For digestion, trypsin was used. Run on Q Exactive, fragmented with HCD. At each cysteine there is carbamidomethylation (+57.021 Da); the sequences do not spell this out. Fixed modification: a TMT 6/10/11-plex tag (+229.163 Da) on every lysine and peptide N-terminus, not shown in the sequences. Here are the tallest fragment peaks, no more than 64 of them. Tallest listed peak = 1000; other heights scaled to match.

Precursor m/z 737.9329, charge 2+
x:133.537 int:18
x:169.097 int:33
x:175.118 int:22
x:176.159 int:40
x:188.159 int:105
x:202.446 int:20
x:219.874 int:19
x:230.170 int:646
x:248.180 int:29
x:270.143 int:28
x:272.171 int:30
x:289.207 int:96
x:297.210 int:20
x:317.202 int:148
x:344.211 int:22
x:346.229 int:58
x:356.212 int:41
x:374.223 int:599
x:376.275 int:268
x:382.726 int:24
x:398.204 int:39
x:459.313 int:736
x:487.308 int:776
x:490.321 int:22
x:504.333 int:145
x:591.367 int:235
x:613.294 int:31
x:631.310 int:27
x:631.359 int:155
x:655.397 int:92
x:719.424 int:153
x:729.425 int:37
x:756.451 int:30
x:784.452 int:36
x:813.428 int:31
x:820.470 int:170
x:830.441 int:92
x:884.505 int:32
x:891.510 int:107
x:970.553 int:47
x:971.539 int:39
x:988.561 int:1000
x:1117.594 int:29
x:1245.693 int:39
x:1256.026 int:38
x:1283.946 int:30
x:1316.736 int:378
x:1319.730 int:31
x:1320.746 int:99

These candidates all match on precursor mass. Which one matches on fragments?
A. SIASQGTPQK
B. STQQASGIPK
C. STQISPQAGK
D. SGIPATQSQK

Candidate D.

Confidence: 99%
Explained peaks: 376.28 [y1], 504.33 [y2], 591.37 [y3], 719.42 [y4], 820.47 [y5], 891.51 [y6], 988.56 [y7], 317.20 [b1], 374.22 [b2], 487.31 [b3], 655.40 [b5], 756.45 [b6], 884.51 [b7], 971.54 [b8], 970.55 [y7-H2O], 356.21 [b2-H2O], 289.21 [a1], 346.23 [a2], 459.31 [a3], 729.43 [precursor-NH3 2+], 169.10 [internal-PA], 270.14 [internal-PAT], 398.20 [internal-PATQ], 613.29 [internal-PATQSQ], 230.17 [tag ion]